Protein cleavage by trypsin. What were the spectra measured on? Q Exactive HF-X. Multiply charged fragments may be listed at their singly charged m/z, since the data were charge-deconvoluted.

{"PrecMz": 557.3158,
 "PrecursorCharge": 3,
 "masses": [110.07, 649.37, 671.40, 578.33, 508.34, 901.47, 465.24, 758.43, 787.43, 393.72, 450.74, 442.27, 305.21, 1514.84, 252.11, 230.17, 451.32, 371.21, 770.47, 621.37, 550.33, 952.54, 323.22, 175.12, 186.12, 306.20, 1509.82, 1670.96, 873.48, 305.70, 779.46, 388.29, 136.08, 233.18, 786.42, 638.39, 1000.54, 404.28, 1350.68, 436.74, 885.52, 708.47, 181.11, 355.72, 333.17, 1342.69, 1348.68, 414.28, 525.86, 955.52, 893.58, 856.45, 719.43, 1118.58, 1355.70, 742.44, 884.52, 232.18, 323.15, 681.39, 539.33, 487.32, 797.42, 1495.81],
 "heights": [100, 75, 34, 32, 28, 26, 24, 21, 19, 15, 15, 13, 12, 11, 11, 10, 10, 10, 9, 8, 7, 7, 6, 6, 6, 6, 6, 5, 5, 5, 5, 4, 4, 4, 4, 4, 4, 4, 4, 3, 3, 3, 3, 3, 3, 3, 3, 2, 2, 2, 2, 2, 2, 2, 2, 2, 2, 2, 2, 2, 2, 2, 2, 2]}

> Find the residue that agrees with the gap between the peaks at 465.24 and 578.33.
The residue mass of leucine or isoleucine (L/I) is 113.08, which matches the gap of 113.09.

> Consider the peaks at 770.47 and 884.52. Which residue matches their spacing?
Gap 114.05: asparagine (N), residue mass 114.04.

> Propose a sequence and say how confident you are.
[TMTpro]-C[Carbamidomethyl]LAHNVYGK[TMTpro] 99%

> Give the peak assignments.
| m/z | ion |
|---|---|
| 110.07 | Imm-H |
| 136.08 | Imm-Y |
| 252.11 | int(HN) |
| 305.21 | whole tag |
| 323.15 | int(AHN) |
| 393.72 | b4 2+ |
| 450.74 | b5 2+ |
| 451.32 | y1 |
| 465.24 | b1 |
| 508.34 | y2 |
| 550.33 | a2 |
| 578.33 | b2 |
| 621.37 | a3 |
| 649.37 | b3 |
| 671.40 | y3 |
| 758.43 | a4 |
| 770.47 | y4 |
| 786.42 | b4 |
| 884.52 | y5 |

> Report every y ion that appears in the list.
y1, y2, y3, y4 and y5.